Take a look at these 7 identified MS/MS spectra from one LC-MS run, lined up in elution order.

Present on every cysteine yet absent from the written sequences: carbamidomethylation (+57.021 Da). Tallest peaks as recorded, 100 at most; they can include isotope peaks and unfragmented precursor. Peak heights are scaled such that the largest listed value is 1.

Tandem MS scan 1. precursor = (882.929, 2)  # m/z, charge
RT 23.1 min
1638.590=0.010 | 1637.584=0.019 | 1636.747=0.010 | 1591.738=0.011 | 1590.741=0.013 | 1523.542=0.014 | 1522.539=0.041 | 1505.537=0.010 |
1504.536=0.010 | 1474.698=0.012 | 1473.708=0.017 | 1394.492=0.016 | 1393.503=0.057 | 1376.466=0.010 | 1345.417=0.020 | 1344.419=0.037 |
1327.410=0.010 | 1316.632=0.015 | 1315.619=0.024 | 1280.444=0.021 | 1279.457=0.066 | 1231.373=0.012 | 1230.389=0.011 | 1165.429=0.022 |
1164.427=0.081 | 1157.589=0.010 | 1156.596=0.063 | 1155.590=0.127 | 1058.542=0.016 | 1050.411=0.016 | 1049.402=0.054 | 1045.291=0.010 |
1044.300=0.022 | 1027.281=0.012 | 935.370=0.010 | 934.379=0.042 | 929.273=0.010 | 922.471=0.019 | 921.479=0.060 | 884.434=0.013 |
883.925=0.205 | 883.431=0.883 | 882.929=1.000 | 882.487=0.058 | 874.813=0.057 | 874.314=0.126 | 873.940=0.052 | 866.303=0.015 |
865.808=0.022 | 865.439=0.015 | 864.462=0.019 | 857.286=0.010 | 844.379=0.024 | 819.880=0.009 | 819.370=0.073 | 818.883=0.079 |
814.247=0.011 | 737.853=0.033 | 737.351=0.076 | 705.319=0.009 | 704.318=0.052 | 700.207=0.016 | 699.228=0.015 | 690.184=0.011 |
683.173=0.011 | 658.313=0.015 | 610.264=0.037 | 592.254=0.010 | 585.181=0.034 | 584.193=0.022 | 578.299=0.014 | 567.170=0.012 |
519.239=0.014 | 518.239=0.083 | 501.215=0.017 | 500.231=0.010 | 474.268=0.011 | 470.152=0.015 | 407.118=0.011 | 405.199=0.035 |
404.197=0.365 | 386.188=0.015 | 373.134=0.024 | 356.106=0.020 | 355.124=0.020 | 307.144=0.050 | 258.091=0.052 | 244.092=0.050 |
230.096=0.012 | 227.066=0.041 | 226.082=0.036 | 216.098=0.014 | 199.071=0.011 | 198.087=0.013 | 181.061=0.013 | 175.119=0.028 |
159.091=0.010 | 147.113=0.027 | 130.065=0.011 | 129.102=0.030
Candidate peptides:
#1 KYGTCPHGGYGLGLER	0.99
Bonds covered: 9 of 15
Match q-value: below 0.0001
Assignments: y1 at 175.119; y4 at 474.268; y8 at 864.462; y9 at 921.479; y10 at 1058.542; y11 at 1155.590; y11 2+ at 578.299; y12 at 1315.619; y12 2+ at 658.313; y14 at 1473.708; y14 2+ at 737.351; y15 at 1636.747; y15 2+ at 818.883; b5 at 610.264; b7 at 844.379; b15 at 1590.741; b5-H2O at 592.254; precursor 2+ at 882.929; y14 2+ isotope at 737.853; precursor 2+ isotope at 883.431; precursor 2+ 2nd isotope at 883.925; precursor 2+ 3rd isotope at 884.434; y11 isotope at 1156.596; y12 isotope at 1316.632; b15 isotope at 1591.738
Another precursor seems to contribute: QDENDDDDDWNPCK (2+), giving y1 at 147.113; b2 at 244.092; y2 at 307.144; b3 at 373.134; y3 at 404.197; y4 at 518.239; y5 at 704.318; y7 at 934.379; y8 at 1049.402; y9 at 1164.427; y10 at 1279.457; y11 at 1393.503; y12 at 1522.539

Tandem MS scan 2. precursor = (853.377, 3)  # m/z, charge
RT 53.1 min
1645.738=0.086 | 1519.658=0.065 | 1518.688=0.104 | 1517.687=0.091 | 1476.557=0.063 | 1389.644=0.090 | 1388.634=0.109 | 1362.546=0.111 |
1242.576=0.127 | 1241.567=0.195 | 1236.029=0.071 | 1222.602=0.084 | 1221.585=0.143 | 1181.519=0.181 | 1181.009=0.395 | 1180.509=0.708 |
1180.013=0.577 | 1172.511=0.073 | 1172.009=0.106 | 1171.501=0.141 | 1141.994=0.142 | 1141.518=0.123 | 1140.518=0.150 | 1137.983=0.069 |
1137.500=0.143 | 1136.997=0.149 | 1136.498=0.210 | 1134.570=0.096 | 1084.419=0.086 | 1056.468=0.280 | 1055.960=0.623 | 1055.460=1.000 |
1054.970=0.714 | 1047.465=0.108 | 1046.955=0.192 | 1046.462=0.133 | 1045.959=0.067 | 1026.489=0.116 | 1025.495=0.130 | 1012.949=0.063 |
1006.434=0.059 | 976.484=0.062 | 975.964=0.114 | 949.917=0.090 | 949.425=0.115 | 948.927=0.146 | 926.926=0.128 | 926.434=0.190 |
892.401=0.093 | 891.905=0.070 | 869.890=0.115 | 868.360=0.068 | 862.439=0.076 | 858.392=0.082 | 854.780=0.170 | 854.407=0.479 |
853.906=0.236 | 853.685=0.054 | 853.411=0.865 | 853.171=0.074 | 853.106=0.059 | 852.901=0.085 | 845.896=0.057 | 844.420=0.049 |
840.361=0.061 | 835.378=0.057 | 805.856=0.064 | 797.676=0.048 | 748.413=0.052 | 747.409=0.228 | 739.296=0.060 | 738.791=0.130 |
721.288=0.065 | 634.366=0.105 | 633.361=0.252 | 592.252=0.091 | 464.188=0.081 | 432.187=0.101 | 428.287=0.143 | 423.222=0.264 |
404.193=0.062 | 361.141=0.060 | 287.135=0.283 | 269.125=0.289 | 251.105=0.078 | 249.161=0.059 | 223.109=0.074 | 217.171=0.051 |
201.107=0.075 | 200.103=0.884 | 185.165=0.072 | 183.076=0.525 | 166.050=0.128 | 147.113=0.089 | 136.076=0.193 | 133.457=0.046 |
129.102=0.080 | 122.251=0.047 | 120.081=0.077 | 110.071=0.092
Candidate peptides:
#1 AQSYPDNHQEFTDYDNPIFEK	0.99
Bonds covered: 18 of 20
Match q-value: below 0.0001
Assignments: y1 at 147.113; y3 at 423.222; y5 at 633.361; y6 at 747.409; y7 at 862.439; y8 at 1025.495; y9 at 1140.518; y10 at 1241.567; y11 at 1388.634; y12 at 1517.687; y13 at 1645.738; y14 2+ at 891.905; y15 2+ at 948.927; y16 2+ at 1006.434; y17 2+ at 1054.970; y18 2+ at 1136.498; y19 2+ at 1180.013; b2 at 200.103; b3 at 287.135; b19 2+ at 1141.994; y1-H2O at 129.102; y7-H2O at 844.420; y17-H2O 2+ at 1045.959; y17-NH3 2+ at 1046.462; y19-NH3 2+ at 1171.501; b2-NH3 at 183.076; b3-H2O at 269.125; b4-H2O at 432.187; int(SY-CO) at 223.109; int(SY) at 251.105; int(PDNH) at 464.188; int(PDNHQ) at 592.252; int(PDNHQE) at 721.288; immonium H at 110.071; immonium F at 120.081; immonium Y at 136.076; b2 isotope at 201.107; y5 isotope at 634.366; y6 isotope at 748.413; y14 2+ isotope at 892.401; y15 2+ isotope at 949.425; y8 isotope at 1026.489; y17-NH3 2+ isotope at 1046.955; y17-NH3 2+ 2nd isotope at 1047.465; y18 2+ isotope at 1136.997; y18 2+ 2nd isotope at 1137.500; y9 isotope at 1141.518; y19-NH3 2+ isotope at 1172.009; y19-NH3 2+ 2nd isotope at 1172.511; y19 2+ isotope at 1180.509; y19 2+ 2nd isotope at 1181.009; y19 2+ 3rd isotope at 1181.519; y10 isotope at 1242.576; y11 isotope at 1389.644; y12 isotope at 1518.688

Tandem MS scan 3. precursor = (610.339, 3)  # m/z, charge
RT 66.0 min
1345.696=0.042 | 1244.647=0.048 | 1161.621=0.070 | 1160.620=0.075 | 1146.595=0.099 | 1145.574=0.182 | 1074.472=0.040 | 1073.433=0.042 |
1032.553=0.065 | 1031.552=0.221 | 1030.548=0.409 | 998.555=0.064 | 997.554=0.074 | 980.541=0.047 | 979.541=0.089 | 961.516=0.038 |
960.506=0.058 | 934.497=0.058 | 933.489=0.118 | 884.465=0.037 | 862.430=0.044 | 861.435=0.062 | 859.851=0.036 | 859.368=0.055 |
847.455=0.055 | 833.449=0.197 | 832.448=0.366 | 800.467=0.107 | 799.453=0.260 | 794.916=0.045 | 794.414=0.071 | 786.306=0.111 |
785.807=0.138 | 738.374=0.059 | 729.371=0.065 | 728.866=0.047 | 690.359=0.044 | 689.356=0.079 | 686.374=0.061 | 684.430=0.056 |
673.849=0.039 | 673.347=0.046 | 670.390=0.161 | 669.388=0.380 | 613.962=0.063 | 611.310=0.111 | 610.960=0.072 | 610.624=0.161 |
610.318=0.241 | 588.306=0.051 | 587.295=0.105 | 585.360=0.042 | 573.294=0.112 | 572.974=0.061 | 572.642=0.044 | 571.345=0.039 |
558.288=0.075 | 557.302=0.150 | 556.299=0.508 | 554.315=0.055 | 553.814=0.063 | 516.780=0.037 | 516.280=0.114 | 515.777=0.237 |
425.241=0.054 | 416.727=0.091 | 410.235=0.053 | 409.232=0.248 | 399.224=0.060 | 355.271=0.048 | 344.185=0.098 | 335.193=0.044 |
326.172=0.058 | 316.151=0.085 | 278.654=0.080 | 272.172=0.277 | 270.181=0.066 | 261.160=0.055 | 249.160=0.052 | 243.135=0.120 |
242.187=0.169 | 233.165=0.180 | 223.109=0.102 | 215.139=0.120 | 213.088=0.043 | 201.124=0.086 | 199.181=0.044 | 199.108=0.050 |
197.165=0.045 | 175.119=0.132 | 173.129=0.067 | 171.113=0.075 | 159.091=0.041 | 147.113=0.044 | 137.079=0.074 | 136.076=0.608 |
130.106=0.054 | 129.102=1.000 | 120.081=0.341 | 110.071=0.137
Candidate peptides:
#1 IKLETVDPTYIFHPR	0.98
Bonds covered: 14 of 14
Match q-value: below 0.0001
Assignments: y1 at 175.119; y2 at 272.172; y3 at 409.232; y4 at 556.299; y4 2+ at 278.654; y5 at 669.388; y5 2+ at 335.193; y6 at 832.448; y6 2+ at 416.727; y7 at 933.489; y8 at 1030.548; y8 2+ at 515.777; y9 at 1145.574; y9 2+ at 573.294; y10 at 1244.647; y11 at 1345.696; y11 2+ at 673.347; y13 2+ at 794.414; y14 3+ at 572.642; b2 at 242.187; b3 at 355.271; b5 at 585.360; b6 at 684.430; b7 at 799.453; b9 at 997.554; b10 at 1160.620; y12-H2O 2+ at 728.866; b9-H2O at 979.541; int(PT-CO) at 171.113; int(TV-CO) at 173.129; int(PT) at 199.108; int(TV) at 201.124; int(DP) at 213.088; int(LE-CO) at 215.139; int(IF-CO) at 233.165; int(LE) at 243.135; int(IF) at 261.160; int(TVD) at 316.151; int(LET-H2O) at 326.172; int(LET) at 344.185; immonium H at 110.071; immonium F at 120.081; immonium Y at 136.076; immonium Y isotope at 137.079; y3 isotope at 410.235; y8 2+ isotope at 516.280; y8 2+ 2nd isotope at 516.780; y4 isotope at 557.302; y14 3+ isotope at 572.974; y5 isotope at 670.390; y11 2+ isotope at 673.849; y12-H2O 2+ isotope at 729.371; y13 2+ isotope at 794.916; y6 isotope at 833.449; y7 isotope at 934.497; b9-H2O isotope at 980.541; b9 isotope at 998.555; y8 isotope at 1031.552; y8 2nd isotope at 1032.553; b10 isotope at 1161.621

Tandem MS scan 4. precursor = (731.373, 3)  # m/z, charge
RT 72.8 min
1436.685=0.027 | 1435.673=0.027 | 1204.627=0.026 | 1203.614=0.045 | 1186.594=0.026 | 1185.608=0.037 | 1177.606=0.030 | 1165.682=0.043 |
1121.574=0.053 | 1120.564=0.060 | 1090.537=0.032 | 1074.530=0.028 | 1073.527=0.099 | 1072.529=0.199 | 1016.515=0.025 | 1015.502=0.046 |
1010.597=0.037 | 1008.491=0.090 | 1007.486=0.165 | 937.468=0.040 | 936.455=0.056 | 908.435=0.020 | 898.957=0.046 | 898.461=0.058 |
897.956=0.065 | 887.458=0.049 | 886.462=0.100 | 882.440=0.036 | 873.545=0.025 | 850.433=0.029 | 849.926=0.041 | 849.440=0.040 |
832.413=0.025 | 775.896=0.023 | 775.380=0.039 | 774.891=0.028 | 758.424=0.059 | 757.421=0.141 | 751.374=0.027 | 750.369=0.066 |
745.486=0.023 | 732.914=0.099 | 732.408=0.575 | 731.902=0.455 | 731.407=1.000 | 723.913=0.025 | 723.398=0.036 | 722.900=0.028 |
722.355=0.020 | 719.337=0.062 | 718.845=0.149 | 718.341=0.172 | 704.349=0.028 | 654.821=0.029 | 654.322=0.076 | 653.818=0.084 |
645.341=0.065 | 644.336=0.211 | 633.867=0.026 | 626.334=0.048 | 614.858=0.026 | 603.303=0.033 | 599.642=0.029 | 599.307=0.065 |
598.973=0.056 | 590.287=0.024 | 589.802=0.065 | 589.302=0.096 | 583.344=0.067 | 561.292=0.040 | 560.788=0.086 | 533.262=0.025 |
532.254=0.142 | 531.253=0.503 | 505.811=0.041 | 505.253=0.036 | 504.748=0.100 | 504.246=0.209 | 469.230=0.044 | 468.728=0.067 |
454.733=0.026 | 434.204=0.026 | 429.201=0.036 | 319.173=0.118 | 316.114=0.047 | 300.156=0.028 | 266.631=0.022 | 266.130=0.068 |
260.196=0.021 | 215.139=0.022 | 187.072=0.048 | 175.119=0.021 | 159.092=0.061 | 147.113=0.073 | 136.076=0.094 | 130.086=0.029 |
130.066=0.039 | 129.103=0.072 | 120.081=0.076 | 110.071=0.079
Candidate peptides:
#1 LGHSHAFWALGEELLPDSGR	0.90
Bonds covered: 13 of 19
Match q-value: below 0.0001
Assignments: y1 at 175.119; y3 at 319.173; y4 at 434.204; y5 at 531.253; y5 2+ at 266.130; y6 at 644.336; y7 at 757.421; y8 at 886.462; y9 at 1015.502; y10 at 1072.529; y11 at 1185.608; b6 at 603.303; b7 at 750.369; b8 at 936.455; b8 2+ at 468.728; b9 at 1007.486; b9 2+ at 504.246; b10 at 1120.564; b10 2+ at 560.788; b11 2+ at 589.302; b12 2+ at 653.818; b13 at 1435.673; b13 2+ at 718.341; b14 2+ at 774.891; int(GE) at 187.072; int(LGE) at 300.156; int(GEE) at 316.114; int(LGEE) at 429.201; immonium H at 110.071; immonium F at 120.081; immonium W at 159.092; y5 2+ isotope at 266.631; b8 2+ isotope at 469.230; b9 2+ isotope at 504.748; b9 2+ 2nd isotope at 505.253; y5 isotope at 532.254; y5 2nd isotope at 533.262; b10 2+ isotope at 561.292; b11 2+ isotope at 589.802; y6 isotope at 645.341; b12 2+ isotope at 654.322; b12 2+ 2nd isotope at 654.821; b13 2+ isotope at 718.845; b7 isotope at 751.374; y7 isotope at 758.424; y8 isotope at 887.458; b9 isotope at 1008.491; y10 isotope at 1073.527; y10 2nd isotope at 1074.530; b10 isotope at 1121.574; b13 isotope at 1436.685

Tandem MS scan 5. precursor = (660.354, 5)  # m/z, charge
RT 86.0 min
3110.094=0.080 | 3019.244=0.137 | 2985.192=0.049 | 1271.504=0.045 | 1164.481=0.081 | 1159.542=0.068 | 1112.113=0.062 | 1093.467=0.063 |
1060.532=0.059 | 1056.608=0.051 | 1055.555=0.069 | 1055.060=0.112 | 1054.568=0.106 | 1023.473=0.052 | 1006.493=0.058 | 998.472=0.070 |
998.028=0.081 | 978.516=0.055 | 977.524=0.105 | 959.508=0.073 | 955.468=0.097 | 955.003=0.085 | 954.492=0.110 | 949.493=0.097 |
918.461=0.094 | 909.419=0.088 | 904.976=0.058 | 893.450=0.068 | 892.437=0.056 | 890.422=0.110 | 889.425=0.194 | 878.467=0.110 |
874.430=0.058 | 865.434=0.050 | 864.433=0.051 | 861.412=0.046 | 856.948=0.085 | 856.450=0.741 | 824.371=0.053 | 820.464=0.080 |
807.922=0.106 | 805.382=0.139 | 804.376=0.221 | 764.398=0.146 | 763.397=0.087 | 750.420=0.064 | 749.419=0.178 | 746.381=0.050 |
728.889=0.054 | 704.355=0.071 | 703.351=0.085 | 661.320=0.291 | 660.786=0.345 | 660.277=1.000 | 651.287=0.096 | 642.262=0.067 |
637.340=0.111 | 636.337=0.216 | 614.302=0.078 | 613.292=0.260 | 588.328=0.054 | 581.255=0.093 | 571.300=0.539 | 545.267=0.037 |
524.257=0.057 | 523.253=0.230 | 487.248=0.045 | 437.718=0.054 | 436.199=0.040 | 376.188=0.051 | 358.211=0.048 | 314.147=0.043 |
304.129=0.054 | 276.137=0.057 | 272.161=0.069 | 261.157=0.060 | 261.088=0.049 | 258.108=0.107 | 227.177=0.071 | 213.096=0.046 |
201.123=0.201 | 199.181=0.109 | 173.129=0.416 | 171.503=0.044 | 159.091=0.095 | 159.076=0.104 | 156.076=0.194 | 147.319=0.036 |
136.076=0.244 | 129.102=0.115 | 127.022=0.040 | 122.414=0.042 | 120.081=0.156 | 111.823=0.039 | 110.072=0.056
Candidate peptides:
#1 SIVDYKPSLDLLEQQHQLIQEALIFDNK	0.90
Bonds covered: 11 of 27
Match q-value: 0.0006
Assignments: y2 at 261.157; y3 at 376.188; y4 at 523.253; y5 at 636.337; y6 at 749.419; y7 at 820.464; y8 at 949.493; y16 2+ at 977.524; b2 at 201.123; b17 2+ at 998.028; b18 2+ at 1054.568; y1-H2O at 129.102; y9-NH3 at 1060.532; b13-NH3 2+ at 728.889; b15-H2O 2+ at 856.450; a2 at 173.129; immonium H at 110.072; immonium F at 120.081; immonium Y at 136.076; y4 isotope at 524.257; y5 isotope at 637.340; y6 isotope at 750.420; b15-H2O 2+ isotope at 856.948

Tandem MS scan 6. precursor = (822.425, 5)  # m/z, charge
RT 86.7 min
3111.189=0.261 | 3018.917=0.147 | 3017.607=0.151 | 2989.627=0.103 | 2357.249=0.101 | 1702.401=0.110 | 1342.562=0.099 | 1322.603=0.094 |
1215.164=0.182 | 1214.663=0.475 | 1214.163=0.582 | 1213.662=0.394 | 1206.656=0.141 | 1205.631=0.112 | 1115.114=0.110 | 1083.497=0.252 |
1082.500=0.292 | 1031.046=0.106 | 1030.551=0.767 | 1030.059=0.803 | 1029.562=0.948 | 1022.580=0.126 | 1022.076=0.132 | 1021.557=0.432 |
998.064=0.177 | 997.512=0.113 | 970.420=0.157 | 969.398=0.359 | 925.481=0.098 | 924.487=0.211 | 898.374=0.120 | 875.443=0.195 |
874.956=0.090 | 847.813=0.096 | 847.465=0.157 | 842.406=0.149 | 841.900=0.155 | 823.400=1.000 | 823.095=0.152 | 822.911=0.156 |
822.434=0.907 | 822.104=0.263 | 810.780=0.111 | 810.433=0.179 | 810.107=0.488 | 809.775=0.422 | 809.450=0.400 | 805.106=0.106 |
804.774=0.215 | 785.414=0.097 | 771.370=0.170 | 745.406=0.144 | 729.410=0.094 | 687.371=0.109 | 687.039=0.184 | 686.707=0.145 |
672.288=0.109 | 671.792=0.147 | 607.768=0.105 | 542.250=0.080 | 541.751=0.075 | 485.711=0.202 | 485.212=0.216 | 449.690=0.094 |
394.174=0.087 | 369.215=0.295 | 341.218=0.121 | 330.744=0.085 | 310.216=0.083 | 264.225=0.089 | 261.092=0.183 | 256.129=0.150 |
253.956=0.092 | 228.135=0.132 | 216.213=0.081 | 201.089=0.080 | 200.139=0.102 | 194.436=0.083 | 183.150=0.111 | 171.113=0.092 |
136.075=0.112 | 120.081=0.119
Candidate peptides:
#1 HLEGMSDQAIMELNLPTGIPIVYELDQNLKPTKPM[+15.9949]R	0.90
Bonds covered: 9 of 35
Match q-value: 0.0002
Assignments: y6 at 745.406; y14 2+ at 874.956; y15 2+ at 924.487; y17 2+ at 1029.562; y17 3+ at 686.707; y21 2+ at 1213.662; y21 3+ at 809.450; b8 at 898.374; b8 2+ at 449.690; b9 2+ at 485.212; b10 at 1082.500; b10 2+ at 541.751; b12 2+ at 671.792; b15 2+ at 841.900; int(GI) at 171.113; int(LN-CO) at 200.139; int(LN) at 228.135; int(PTG) at 256.129; int(ME) at 261.092; int(PIV) at 310.216; int(LNL) at 341.218; int(LPTG) at 369.215; immonium Y at 136.075; b9 2+ isotope at 485.711; b10 2+ isotope at 542.250; b12 2+ isotope at 672.288; y17 3+ isotope at 687.039; y17 3+ 2nd isotope at 687.371; b15 2+ isotope at 842.406; y17 2+ isotope at 1030.059; b10 isotope at 1083.497; y21 2+ isotope at 1214.163; y21 2+ 2nd isotope at 1214.663; y21 2+ 3rd isotope at 1215.164

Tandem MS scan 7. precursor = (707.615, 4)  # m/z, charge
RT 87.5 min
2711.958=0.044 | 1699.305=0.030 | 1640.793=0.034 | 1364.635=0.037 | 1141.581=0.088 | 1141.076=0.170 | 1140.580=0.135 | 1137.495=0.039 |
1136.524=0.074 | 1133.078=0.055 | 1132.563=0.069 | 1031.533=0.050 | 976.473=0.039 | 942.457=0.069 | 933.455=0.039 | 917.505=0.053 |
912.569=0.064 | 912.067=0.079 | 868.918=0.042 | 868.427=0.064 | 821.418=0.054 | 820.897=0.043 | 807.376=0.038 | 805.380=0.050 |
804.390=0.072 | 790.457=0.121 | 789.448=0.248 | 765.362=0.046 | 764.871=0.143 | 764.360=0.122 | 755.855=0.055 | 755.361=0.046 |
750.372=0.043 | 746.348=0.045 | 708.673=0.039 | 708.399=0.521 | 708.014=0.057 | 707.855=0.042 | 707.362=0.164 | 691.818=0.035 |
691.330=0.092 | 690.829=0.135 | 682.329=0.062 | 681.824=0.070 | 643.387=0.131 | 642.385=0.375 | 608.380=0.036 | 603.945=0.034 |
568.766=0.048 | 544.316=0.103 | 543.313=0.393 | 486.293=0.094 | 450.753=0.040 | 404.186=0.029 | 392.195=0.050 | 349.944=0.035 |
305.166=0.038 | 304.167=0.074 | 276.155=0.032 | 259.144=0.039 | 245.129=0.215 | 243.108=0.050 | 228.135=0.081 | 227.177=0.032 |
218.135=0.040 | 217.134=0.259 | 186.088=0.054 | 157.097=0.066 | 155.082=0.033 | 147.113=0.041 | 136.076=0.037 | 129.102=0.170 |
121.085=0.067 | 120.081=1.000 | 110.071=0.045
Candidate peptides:
#1 GVFPFPEVSQHELSEINQFVGPLEK	0.90
Bonds covered: 11 of 24
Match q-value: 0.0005
Assignments: y1 at 147.113; y2 at 276.155; y4 at 486.293; y5 at 543.313; y6 at 642.385; y7 at 789.448; y8 at 917.505; y9 at 1031.533; y20 2+ at 1140.580; b2 at 157.097; b3 at 304.167; y8-NH3 2+ at 450.753; b9-H2O at 942.457; a2 at 129.102; int(GP) at 155.082; int(FP-CO) at 217.134; int(IN) at 228.135; int(NQ) at 243.108; int(FP) at 245.129; int(FPF) at 392.195; immonium H at 110.071; immonium F at 120.081; immonium F isotope at 121.085; int(FP-CO) isotope at 218.135; y5 isotope at 544.316; y6 isotope at 643.387; y7 isotope at 790.457; y20 2+ isotope at 1141.076; y20 2+ 2nd isotope at 1141.581

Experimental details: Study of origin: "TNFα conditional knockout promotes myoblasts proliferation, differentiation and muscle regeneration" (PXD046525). Material from Mus musculus was analysed. Nuclear/cytoplasmic protein kit extraction, sonication, acetone precipitation, trypsin digestion, DTT/IAA; nanoLC (EASY-nLC 1200, 25 cm C18, 90 min gradient) on Orbitrap Exploris 480 with FAIMS (-45/-65 V), DDA top-25 HCD. Conditions of this sample: material: primary myoblasts; genotype: floxed control (Tnf flox); time: 2 days differentiation; extract: cytoplasmic protein fraction. The digest was prepared with trypsin. Instrument = Orbitrap Exploris 480; fragmentation = HCD.